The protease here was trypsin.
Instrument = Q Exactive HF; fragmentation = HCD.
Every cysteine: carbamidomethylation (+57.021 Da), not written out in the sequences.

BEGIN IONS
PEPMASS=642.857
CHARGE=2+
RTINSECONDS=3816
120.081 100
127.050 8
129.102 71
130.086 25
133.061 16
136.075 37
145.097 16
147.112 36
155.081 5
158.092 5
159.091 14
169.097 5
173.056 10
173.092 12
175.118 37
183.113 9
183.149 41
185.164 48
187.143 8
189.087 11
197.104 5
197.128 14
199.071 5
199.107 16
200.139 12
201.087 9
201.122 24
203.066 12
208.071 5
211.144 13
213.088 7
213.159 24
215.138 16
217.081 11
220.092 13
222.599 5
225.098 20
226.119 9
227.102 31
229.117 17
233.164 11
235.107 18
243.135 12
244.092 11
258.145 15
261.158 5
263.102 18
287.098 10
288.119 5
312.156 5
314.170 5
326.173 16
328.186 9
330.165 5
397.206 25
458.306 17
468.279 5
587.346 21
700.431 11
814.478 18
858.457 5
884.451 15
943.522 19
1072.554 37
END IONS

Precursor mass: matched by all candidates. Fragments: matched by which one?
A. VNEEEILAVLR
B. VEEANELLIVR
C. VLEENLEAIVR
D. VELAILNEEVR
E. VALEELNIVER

C, peptide VLEENLEAIVR. The matched b and y ions number 2 for A, 2 for B, 8 for C, 3 for D and 1 for E.

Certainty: 0.99
What each peak is: 158.092 y1-NH3+, 175.118 y1+, 185.164 a2+, 213.159 b2+, 314.170 int(LEA), 458.306 y4+, 587.346 y5+, 700.431 y6+, 814.478 y7+, 943.522 y8+, 1072.554 y9+